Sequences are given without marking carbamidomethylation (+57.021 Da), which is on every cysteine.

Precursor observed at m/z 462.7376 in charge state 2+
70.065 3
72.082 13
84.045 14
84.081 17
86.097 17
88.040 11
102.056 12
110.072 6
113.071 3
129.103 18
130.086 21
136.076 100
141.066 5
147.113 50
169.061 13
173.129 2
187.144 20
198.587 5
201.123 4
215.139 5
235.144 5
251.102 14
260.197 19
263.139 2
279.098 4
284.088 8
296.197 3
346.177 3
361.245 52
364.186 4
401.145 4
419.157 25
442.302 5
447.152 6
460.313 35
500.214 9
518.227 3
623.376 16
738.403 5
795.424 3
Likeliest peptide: EGDYVTIK [99%]
Mods: none
Formula: C41H65N9O15
Theoretical neutral mass: 923.4600 Da
Bonds covered: 7 of 7
Protein: Large ribosomal subunit protein uL2 (rplB, A0A0B7GXP4)
Protein positions: 168-175
Neutral mass: 923.461 Da
Residues the ladder does not order: none
Peak annotations:
y1+: 147.113
y2+: 260.197
y3+: 361.245
y4+: 460.313
y5+: 623.376
y6+: 738.403
y7+: 795.424
y1-H2O+: 129.103
y1-NH3+: 130.086
y4-H2O+: 442.302
b2-H2O+: 169.061
b3-H2O+: 284.088
b4-H2O+: 447.152
a1+: 102.056
VT-CO internal: 173.129
TI-CO internal: 187.144
VT internal: 201.123
TI internal: 215.139
YV-CO internal: 235.144
DY-CO internal: 251.102
YV internal: 263.139
DY internal: 279.098
YVT-H2O internal: 346.177
YVT internal: 364.186
immonium V: 72.082
immonium E-H2O: 84.045
immonium K-NH3: 84.081
immonium L/I: 86.097
immonium D: 88.040
immonium Y: 136.076

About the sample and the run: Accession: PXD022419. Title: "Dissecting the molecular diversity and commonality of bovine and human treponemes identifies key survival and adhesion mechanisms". Conditions of this sample: organism: Treponema phagedenis; material: cell pellet. Peptides were generated by digestion with trypsin. Data were collected on Q Exactive.